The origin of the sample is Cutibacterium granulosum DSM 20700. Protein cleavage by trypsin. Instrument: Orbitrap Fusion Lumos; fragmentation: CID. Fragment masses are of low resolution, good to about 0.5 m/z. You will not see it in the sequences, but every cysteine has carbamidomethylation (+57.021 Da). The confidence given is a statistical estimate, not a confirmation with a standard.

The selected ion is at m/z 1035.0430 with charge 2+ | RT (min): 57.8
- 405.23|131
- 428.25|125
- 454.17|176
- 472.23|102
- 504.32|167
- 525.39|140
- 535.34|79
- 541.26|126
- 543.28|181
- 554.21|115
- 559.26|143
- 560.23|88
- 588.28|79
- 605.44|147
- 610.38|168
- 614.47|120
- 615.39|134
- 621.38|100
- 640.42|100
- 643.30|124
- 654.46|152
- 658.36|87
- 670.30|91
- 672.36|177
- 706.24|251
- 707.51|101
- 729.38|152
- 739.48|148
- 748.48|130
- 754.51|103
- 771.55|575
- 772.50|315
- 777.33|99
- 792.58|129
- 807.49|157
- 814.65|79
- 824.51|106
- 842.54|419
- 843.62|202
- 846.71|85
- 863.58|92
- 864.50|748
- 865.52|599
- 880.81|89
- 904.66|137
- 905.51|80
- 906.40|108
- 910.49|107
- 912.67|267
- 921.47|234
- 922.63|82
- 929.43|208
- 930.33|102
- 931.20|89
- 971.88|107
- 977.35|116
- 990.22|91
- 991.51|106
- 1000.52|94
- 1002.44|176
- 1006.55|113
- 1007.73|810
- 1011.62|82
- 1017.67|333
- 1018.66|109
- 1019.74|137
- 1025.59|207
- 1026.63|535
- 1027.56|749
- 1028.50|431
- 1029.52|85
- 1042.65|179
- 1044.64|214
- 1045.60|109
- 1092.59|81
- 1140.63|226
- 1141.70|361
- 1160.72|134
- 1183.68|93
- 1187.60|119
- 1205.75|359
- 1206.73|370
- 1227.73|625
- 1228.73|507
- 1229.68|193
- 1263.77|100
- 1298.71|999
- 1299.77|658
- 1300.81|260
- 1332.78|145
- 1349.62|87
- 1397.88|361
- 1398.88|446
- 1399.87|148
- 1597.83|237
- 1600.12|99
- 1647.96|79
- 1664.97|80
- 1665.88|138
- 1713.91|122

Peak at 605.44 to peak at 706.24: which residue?
Observed difference: 100.80. Matching residue: threonine (T). Residue mass: 101.05.

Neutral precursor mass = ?
First m/z − 1.00728, then × 2: 2068.071 Da.

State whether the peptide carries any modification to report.
No reportable modification.

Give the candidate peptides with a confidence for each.
LDKDSLVASLYGTTTVTER
Estimated confidence: very strong

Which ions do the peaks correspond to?
405.23 y3, 454.17 b4-H2O, 472.23 b4, 504.32 y4, 541.26 b5-H2O, 559.26 b5, 588.28 y5-NH3, 605.44 y5, 614.47 y11++, 654.46 b6-H2O, 672.36 b6, 706.24 y6, 754.51 b7-NH3, 771.55 b7, 772.50 b7 isotope, 807.49 y7, 814.65 a8, 824.51 b8-H2O, 842.54 b8, 843.62 b8 isotope, 864.50 y8, 929.43 b9, 930.33 b9 isotope, 1025.59 b10-NH3, 1027.56 y9, 1028.50 y9 isotope, 1042.65 b10, 1140.63 y10, 1187.60 b11-H2O, 1205.75 b11, 1227.73 y11, 1228.73 y11 isotope, 1298.71 y12, 1299.77 y12 isotope, 1397.88 y13, 1597.83 y15, 1647.96 b16-NH3, 1664.97 b16

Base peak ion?
The identity of the m/z 1298.71 peak is y12: the last 12 residues (ASLYGTTTVTER), charge 1+.

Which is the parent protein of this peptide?
CTP synthase (pyrG, U1GHT5), residues 440 to 458.

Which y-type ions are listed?
y3, y4, y5, y6, y7, y8, y9, y10, y11, y12, y13 and y15.

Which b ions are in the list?
b4, b5, b6, b7, b8, b9, b10, b11 and b16.